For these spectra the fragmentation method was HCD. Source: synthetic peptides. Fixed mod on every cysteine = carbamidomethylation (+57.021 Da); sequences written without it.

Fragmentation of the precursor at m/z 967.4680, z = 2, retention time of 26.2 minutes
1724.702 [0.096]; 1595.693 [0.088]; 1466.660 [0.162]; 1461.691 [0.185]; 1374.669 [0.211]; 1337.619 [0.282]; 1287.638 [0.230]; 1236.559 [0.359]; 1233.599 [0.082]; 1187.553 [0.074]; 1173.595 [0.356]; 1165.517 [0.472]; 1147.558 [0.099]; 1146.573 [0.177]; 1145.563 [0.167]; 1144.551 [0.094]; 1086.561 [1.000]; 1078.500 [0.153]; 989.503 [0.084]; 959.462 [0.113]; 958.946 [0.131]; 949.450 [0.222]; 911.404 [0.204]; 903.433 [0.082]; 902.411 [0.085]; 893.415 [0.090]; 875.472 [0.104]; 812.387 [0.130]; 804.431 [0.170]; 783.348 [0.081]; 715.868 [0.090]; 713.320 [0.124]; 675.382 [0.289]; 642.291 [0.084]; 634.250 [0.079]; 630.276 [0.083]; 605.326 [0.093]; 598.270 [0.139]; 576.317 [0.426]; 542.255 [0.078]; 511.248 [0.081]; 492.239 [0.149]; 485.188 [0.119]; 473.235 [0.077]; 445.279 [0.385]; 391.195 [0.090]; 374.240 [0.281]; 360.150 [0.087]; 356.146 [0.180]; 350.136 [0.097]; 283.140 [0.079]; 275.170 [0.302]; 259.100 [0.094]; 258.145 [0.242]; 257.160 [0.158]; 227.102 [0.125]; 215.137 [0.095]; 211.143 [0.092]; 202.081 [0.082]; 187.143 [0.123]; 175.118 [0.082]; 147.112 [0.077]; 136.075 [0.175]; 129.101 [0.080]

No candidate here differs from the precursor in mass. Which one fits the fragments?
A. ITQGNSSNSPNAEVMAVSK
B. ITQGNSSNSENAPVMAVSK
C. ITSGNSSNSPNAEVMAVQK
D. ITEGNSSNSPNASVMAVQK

Answer C: ITSGNSSNSPNAEVMAVQK. Matched b and y ions per candidate: 2 for A, 2 for B, 16 for C and 7 for D.

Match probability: 99%
Identified fragments: y10+ 1086.561 | y5+ 576.317 | y4+ 445.279 | y11+ 1173.595 | y2+ 275.170 | y6+ 675.382 | y3+ 374.240 | y2-NH3+ 258.145 | y12+ 1287.638 | y13+ 1374.669 | y14+ 1461.691 | y7+ 804.431 | y2-H2O+ 257.160 | parent-NH3++ 958.946 | a2+ 187.143 | y8+ 875.472 | b2+ 215.137 | int(TSGN) 360.150 | y18-NH3++ 902.411 | y9+ 989.503 | int(PNAEVM) 642.291 | b7-NH3+ 630.276 | int(NS) 202.081 | int(PNAEV) 511.248 | y1-H2O+ 129.101 | int(PNA) 283.140 | b6-H2O+ 542.255 | b5+ 473.235 | y1+ 147.112